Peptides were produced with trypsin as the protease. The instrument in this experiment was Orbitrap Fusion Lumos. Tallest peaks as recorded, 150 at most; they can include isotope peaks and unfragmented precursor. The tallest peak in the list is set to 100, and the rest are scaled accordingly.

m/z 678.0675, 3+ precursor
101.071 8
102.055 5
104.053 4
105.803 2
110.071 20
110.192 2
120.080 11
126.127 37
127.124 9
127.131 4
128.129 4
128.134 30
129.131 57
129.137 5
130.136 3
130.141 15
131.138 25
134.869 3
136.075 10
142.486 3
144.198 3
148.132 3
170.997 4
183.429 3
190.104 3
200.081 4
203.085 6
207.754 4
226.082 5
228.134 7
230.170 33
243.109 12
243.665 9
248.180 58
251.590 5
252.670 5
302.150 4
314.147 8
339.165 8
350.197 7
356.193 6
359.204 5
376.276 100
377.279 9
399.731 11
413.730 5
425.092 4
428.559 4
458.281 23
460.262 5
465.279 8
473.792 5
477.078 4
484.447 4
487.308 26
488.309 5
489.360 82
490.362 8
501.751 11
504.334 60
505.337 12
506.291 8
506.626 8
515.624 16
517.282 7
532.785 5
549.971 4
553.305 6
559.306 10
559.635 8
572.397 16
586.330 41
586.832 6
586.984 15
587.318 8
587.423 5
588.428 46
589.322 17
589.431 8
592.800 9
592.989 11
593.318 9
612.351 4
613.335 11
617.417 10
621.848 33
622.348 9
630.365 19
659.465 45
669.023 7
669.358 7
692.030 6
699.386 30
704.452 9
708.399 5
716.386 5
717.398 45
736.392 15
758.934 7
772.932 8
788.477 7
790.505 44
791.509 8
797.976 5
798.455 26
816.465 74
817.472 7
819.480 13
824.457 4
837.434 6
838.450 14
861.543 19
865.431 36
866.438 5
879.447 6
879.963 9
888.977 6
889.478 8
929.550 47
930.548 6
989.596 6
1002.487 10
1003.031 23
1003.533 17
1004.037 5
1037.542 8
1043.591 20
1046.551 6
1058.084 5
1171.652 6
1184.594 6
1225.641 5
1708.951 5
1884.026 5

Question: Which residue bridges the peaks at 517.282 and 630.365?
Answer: Gap 113.083: leucine or isoleucine (L/I), residue mass 113.084.

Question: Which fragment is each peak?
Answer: 376.28 y1 +K(tmt), 489.36 y2 +I, 588.43 y3 +V, 659.47 y4 +A, 790.51 y5 +M, 861.54 y6 +A, 989.60 y7 +Q, 460.26 b2 +(tmt)-TE, 517.28 b3 +G, 630.37 b4 +L, 717.40 b5 +S, 816.47 b6 +V, 929.55 b7 +L, 1043.59 b8 +N, 1171.65 b9 +Q, 612.35 b4-H2O, 699.39 b5-H2O, 798.46 b6-H2O, 788.48 a6, 203.09 internal-AM, 228.13 internal-LN, 243.11 internal-NQ, 302.15 internal-MAV, 314.15 internal-NQA, 356.19 internal-LNQ, 101.07 immonium Q, 102.06 immonium E, 104.05 immonium M, 230.17 cleaved tag, 126.13 tag reporter, 127.12 tag reporter, 127.13 tag reporter, 128.13 tag reporter, 128.13 tag reporter, 129.13 tag reporter, 129.14 tag reporter, 130.14 tag reporter, 130.14 tag reporter, 131.14 tag reporter, 377.28 y1 13C, 490.36 y2 13C, 589.43 y3 13C, 791.51 y5 13C, 817.47 b6 13C, 930.55 b7 13C

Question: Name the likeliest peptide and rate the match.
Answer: (tmt)-TEGLSVLNQAMAVIK(tmt)
Probability correct: 0.99

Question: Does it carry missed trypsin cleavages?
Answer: Missed sites: 0.

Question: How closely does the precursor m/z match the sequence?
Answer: Referenced to the computed m/z of 678.0674, the error is +0.1 ppm.